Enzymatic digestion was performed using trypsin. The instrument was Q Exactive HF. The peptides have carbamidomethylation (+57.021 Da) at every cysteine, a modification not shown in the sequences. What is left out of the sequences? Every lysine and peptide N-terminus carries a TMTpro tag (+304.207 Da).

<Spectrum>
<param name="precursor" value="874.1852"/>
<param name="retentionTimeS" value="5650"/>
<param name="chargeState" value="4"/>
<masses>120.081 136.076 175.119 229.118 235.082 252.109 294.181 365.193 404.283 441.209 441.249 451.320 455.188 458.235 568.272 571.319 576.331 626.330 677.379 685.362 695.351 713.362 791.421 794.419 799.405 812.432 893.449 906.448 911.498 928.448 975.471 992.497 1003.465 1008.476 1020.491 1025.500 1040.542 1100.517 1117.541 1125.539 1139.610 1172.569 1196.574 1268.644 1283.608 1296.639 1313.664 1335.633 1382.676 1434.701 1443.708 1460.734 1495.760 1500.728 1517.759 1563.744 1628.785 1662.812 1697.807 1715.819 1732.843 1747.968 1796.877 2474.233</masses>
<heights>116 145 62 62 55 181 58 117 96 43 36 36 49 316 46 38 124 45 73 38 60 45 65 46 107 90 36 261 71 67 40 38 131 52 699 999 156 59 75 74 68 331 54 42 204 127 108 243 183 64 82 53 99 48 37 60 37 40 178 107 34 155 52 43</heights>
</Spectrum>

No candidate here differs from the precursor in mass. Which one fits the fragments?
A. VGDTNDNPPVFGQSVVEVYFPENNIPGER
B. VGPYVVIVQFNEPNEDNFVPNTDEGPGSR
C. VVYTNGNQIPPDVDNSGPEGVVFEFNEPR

Answer: A
Compare the matched b and y ions: 24 for A, 2 for B and 3 for C.

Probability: 0.99
Fragment matches: 1025.500 is y9; 1020.491 is b7; 1172.569 is y10; 458.235 is y4; 906.448 is b6; 1335.633 is y11; 136.076 is immonium Y; 1003.465 is b7-NH3; 1296.639 is b10-NH3; 576.331 is b3; 120.081 is immonium F; 1313.664 is b10; 799.405 is y7; 1715.819 is b14-NH3; 404.283 is b1; 1443.708 is b11-NH3; 1117.541 is b8; 677.379 is b4; 928.448 is y8; 791.421 is b5; 1434.701 is y12; 175.119 is y1; 229.118 is VE internal; 1563.744 is y13; 1100.517 is b8-NH3; 294.181 is PPV internal; 1460.734 is b11; 1008.476 is y9-NH3; 455.188 is PENN internal; 1500.728 is b12-NH3; 568.272 is PENNI internal; 626.330 is PPVFGQ internal; 441.209 is y4-NH3; 2474.233 is y22; 1662.812 is y14; 571.319 is y5; 685.362 is y6; 992.497 is a7; 1628.785 is b13-NH3; 1517.759 is b12; 441.249 is PPVF internal; 1732.843 is b14